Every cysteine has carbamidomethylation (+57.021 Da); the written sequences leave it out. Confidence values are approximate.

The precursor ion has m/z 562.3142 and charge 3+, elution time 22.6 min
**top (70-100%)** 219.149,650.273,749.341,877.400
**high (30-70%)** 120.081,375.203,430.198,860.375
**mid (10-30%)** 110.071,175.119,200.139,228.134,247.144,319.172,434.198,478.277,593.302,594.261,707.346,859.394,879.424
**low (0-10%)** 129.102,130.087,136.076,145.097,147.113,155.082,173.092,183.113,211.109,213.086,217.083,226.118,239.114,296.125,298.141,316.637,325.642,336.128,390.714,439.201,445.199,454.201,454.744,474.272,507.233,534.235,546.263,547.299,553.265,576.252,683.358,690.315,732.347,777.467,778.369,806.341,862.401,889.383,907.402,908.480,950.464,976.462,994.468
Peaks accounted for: 147.113 = y_1 +K; 777.467 = y_7; 390.714 = b_6^2; 908.480 = b_7 +Q; 454.744 = b_7^2; 129.102 = y_1-H2O; 130.087 = y_1-NH3; 110.071 = immonium H; 120.081 = immonium F
Best match: IFRHEPQPPHSVLK
Certainty: very likely
Modifications: none
Formula: C78H121N23O19
Monoisotopic mass: 1683.9209 Da
Precursor error: -0.1 ppm
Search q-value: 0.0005
Protein match: NCK-interacting protein with SH3 domain (Nckipsd, Q9ESJ4)
Protein positions: 595-608
Species: Mus musculus
Neutral mass: 1683.921 Da
Further peaks fit a co-eluting peptide: HTGPNSPDTANDGFVR (3+), giving 175.119 = y_1; 239.114 = b_2; 478.277 = y_4; 507.233 = b_5; 907.402 = b_9; 994.468 = y_9

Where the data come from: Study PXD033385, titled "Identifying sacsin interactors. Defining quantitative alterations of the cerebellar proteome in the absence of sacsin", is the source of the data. Species in the dataset: Homo sapiens and Mus musculus. Experimental condition: strain: C57BL/6; material: cerebellum; genotype: wild type; extract: whole tissue lysate (8 M urea); method: Orbitrap Exploris 480. The proteins were cleaved with trypsin. Ions fragmented via HCD.